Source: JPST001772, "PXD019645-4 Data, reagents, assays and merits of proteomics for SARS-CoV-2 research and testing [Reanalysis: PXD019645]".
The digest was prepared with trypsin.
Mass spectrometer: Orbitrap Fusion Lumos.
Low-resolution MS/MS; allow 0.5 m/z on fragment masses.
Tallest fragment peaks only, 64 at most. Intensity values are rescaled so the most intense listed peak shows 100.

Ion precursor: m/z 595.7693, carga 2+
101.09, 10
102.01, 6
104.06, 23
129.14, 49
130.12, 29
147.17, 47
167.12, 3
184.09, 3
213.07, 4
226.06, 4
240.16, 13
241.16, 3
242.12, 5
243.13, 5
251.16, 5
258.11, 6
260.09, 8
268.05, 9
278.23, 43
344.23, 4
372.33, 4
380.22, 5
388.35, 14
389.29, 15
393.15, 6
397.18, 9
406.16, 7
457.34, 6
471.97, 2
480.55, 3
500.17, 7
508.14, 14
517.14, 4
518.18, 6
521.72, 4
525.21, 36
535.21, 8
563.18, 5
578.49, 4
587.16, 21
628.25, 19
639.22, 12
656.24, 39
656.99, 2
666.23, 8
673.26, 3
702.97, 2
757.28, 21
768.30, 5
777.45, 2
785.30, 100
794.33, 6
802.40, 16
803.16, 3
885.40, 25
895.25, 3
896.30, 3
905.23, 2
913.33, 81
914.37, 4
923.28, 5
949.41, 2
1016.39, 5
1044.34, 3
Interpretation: [-17.0265]-QREQMEQMK, 0.99
Elemental formula: C47H79N15O17S2; Calculated monoisotopic mass: 1189.5220 Da; Intensity explained: 75%; Bonds covered: 7 of 8; Precursor neutral mass: 1189.524 Da; Residues whose order the peaks leave open: Q1-R2
Ion assignments: 104.06 is imm M, 129.14 is y1-H2O, 147.17 is y1, 240.16 is a2, 251.16 is b2-NH3, 260.09 is y2-H2O, 268.05 is b2 or y4++, 278.23 is y2, 380.22 is b3-NH3, 397.18 is b3, 406.16 is y3, 508.14 is b4-NH3, 517.14 is y4-H2O, 518.18 is y4-NH3, 525.21 is b4, 535.21 is y4, 628.25 is a5, 639.22 is b5-NH3, 656.24 is b5, 666.23 is y5, 757.28 is a6, 768.30 is b6-NH3, 785.30 is b6, 794.33 is y6, 885.40 is a7, 895.25 is b7-H2O, 913.33 is b7, 914.37 is b7 isotope, 923.28 is y7, 1016.39 is a8, 1044.34 is b8